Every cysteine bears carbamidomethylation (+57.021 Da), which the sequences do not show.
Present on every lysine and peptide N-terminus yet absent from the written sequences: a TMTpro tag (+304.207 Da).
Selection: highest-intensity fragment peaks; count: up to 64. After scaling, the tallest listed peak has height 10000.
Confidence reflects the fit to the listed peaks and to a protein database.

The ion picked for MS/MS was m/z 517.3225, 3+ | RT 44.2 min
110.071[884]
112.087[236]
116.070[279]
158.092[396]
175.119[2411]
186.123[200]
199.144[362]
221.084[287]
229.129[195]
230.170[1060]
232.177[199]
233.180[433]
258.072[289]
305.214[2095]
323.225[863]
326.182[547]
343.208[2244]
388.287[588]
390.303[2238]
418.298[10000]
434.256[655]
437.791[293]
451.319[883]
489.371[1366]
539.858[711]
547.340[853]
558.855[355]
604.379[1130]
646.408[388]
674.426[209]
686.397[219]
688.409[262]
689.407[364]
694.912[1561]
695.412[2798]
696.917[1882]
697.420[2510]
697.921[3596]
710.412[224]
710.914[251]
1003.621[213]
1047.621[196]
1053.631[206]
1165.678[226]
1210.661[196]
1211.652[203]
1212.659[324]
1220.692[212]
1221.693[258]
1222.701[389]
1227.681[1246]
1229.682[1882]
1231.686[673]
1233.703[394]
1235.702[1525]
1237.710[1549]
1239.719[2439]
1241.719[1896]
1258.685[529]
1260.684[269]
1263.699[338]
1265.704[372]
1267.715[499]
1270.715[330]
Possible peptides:
#1 ELVKEPAR [99%]
Elemental formula: C57[13C]14H122N14[15N]4O19
Precursor mass error: -1.8 ppm
Backbone bonds with an ion: 6 of 7
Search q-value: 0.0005
Protein match: Nuclear mitotic apparatus protein 1 (NUMA1, Q14980)
Organism: Homo sapiens
Ions assigned: 175.119 is y1, 343.208 is y3, 1003.621 is y6, 558.855 is y7++, 434.256 is b1, 547.340 is b2, 646.408 is b3, 539.858 is b4++, 604.379 is b5++, 158.092 is y1-NH3, 229.129 is y2-NH3, 326.182 is y3-NH3, 112.087 is imm R-NH3, 305.214 is whole tag

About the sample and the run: Organism(s): Homo sapiens. The proteins had been digested by trypsin. Fragmentation was carried out by HCD, with Orbitrap Exploris 480 as the instrument.